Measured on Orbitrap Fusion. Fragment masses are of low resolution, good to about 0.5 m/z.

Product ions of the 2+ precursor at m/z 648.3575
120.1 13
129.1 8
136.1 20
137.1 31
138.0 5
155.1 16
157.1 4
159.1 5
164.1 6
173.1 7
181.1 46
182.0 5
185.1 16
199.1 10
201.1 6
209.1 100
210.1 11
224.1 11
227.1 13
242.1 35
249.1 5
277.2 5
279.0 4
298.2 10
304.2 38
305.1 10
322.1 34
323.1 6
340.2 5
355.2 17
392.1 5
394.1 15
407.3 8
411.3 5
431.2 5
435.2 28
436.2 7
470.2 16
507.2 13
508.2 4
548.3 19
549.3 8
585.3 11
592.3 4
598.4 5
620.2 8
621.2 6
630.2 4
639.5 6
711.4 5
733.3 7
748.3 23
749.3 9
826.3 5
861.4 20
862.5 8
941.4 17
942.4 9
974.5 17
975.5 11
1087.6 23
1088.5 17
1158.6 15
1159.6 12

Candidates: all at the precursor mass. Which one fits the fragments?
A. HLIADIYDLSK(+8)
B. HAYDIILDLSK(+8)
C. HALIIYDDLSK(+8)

C, which is HALIIYDDLSK(+8). Number of matched b and y ions: 10 for A, 9 for B and 18 for C.

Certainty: almost certain, 99%
Fragment matches: 136.1 imm Y, 137.1 y1-H2O, 155.1 y1, 181.1 a2, 209.1 b2, 224.1 y2-H2O, 242.1 y2, 304.2 b3-H2O, 322.1 b3, 355.2 y3, 407.3 a4, 431.2 y7++, 435.2 b4, 436.2 b4 M+1, 470.2 y4, 548.3 b5, 549.3 b5 M+1, 585.3 y5, 639.5 precursor-H2O++, 711.4 b6, 748.3 y6, 749.3 y6 M+1, 826.3 b7, 861.4 y7, 862.5 y7 M+1, 941.4 b8, 942.4 b8 M+1, 974.5 y8, 975.5 y8 M+1, 1087.6 y9, 1088.5 y9 M+1, 1158.6 y10, 1159.6 y10 M+1